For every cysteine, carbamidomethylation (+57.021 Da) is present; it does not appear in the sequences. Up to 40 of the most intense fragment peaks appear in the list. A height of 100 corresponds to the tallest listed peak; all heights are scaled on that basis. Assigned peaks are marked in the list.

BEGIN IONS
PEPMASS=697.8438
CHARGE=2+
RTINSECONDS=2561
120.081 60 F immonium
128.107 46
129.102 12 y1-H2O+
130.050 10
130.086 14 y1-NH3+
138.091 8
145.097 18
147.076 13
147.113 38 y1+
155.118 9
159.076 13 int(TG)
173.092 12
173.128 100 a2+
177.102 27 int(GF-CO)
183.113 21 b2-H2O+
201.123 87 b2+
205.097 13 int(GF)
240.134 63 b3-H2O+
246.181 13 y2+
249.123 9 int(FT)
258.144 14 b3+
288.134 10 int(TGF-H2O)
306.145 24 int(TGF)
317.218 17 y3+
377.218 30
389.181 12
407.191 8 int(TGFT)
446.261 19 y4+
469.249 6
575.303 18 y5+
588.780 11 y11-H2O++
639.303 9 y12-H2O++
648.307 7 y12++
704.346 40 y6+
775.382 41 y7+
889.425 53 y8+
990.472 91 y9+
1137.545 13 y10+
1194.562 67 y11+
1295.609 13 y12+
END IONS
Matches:
1) VTGFTNAEEEAVK (99%)
PTMs: none
Chemical formula: C60H95N15O23
Mass error: +0.4 ppm
Share of listed intensity explained: 85%
Bonds covered: 12 of 12
Source protein: DJ-1/PfpI domain-containing protein (PLOB_00002502, A0ABN8QAI9)
Neutral mass: 1393.673 Da
Stretches of unproven order: none

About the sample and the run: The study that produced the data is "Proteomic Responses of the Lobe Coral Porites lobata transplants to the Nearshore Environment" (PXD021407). Organism(s): Porites lobata. Experimental condition: material: coral fragment; extract: host S9 post-mitochondrial protein fraction, tryptic digest. Proteolysis: trypsin. Acquired on Q Exactive with HCD.